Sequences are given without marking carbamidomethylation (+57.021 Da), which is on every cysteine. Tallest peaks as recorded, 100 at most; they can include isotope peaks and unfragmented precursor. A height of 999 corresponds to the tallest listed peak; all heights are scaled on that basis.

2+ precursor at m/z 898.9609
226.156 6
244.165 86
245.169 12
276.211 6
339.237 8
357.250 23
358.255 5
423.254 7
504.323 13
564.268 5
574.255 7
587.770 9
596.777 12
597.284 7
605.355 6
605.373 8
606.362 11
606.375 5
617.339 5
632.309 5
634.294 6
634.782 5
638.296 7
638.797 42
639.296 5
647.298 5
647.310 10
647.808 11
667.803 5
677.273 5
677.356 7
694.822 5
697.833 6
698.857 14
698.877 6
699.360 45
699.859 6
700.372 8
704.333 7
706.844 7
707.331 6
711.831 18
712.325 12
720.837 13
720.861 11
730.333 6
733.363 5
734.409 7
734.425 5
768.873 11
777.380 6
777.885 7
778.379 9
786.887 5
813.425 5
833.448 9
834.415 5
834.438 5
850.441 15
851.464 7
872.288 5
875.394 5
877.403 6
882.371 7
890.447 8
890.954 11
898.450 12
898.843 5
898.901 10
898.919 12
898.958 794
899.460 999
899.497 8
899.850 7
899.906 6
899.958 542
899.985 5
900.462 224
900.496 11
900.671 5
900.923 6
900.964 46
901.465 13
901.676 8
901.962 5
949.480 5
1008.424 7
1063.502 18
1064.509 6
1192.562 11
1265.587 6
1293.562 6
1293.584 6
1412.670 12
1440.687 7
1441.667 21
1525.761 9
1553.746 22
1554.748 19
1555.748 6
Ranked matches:
1. ATIDYIRDDETFLPK (firm, 99%)
Elemental formula: C81H125N19O27; Calculated mass: 1795.8992 Da; Stretches of unproven order: A1-D4, P14-K15
Matched peaks: 244.165 (y2 +PK), 357.250 (y3 +L), 504.323 (y4 +F), 605.373 (y5 +T), 734.409 (y6 +E), 617.339 (y10(2+)), 698.857 (y11(2+) +Y), 564.268 (b5), 677.356 (b6 +I), 833.448 (b7 +R), 1063.502 (b9 +DD), 1192.562 (b10 +E), 596.777 (b10(2+)), 1293.584 (b11 +T), 647.298 (b11(2+)), 1440.687 (b12 +F), 720.837 (b12(2+)), 1553.746 (b13 +L), 777.380 (b13(2+)), 226.156 (y2-H2O), 339.237 (y3-H2O), 587.770 (b10-H2O(2+)), 638.296 (b11-H2O(2+)), 638.797 (b11-NH3(2+)), 711.831 (b12-H2O(2+)), 712.325 (b12-NH3(2+)), 768.873 (b13-NH3(2+)), 1412.670 (a12), 1525.761 (a13), 890.447 (precursor-NH3(2+)), 898.958 (precursor(2+)), 245.169 (y2+i), 358.255 (y3+i), 597.284 (b10(2+)+i), 606.375 (y5+i), 639.296 (b11-NH3(2+)+i), 777.885 (b13(2+)+i), 890.954 (precursor-NH3(2+)+i), 899.460 (precursor(2+)+i), 1064.509 (b9+i), 1554.748 (b13+i), 1555.748 (b13+2i)

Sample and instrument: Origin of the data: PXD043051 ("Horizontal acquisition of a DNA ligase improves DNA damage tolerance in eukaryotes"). Sample: Adineta vaga. Recorded for this sample: material: whole animal soluble protein extract. Digestion of the proteins employed trypsin. Acquisition was done on timsTOF Pro.